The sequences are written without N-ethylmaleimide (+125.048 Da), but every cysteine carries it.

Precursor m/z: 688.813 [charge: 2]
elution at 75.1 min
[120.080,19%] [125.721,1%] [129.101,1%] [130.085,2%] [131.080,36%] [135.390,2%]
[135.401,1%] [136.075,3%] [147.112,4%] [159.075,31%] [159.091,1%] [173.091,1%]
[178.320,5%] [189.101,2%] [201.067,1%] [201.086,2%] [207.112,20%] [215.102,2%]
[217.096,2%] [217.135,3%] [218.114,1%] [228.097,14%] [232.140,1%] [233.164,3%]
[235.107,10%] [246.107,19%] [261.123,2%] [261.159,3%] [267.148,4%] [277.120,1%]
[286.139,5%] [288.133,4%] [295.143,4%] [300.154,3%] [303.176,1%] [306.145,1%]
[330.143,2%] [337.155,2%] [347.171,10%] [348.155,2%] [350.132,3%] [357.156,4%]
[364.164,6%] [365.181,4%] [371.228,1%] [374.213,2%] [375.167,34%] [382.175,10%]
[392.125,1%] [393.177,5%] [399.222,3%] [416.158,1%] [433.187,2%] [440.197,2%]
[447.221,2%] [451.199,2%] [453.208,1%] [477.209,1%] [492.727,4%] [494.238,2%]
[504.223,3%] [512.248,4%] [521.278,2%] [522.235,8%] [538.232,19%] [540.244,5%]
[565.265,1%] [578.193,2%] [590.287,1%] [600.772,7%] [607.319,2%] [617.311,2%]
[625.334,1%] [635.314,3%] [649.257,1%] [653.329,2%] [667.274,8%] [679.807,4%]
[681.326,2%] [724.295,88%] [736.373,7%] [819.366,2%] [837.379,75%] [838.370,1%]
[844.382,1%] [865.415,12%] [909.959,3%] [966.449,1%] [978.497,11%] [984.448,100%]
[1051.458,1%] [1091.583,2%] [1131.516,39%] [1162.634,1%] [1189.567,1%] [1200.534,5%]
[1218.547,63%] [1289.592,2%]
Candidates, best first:
1) SASFFLGEYCK, very strong, 99%
PTMs: only the fixed ones | Intensity explained: 85% | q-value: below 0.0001 | Measured neutral mass: 1375.611 Da | Residues the ladder does not order: none
Identified fragments: 120.080 (immonium F), 129.101 (y1-H2O), 130.085 (y1-NH3), 131.080 (a2), 136.075 (immonium Y), 147.112 (y1), 159.075 (b2), 207.112 (int SF-CO), 217.096 (int SF-H2O), 218.114 (a3), 228.097 (b3-H2O), 233.164 (int FL-CO), 235.107 (int SF), 246.107 (b3), 261.159 (int FL), 267.148 (int FF-CO), 288.133 (int ASF-H2O), 295.143 (int FF), 300.154 (int LGE), 306.145 (int ASF), 350.132 (int GEY), 357.156 (y2-H2O), 364.164 (int SFF-H2O), 365.181 (a4), 375.167 (y2), 382.175 (int SFF), 392.125 (int YC), 393.177 (b4), 447.221 (int FLGE), 492.727 (y7++), 512.248 (a5), 522.235 (b5-H2O), 538.232 (y3), 540.244 (b5), 578.193 (int GEYC), 600.772 (y9-H2O++), 625.334 (a6), 635.314 (b6-H2O), 653.329 (b6), 667.274 (y4), 679.807 (p-H2O++), 724.295 (y5), 819.366 (y6-H2O), 837.379 (y6), 984.448 (y7), 1131.516 (y8), 1200.534 (y9-H2O), 1218.547 (y9), 1289.592 (y10)

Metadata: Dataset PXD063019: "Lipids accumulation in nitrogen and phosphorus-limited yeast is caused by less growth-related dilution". Species in the dataset: Yarrowia lipolytica and Rhodotorula toruloides. Recorded for this sample: strain: IFO0880; material: cells; method: label-free data-dependent acquisition, Orbitrap Fusion Lumos. The proteins underwent trypsin digestion. Fragmented using HCD.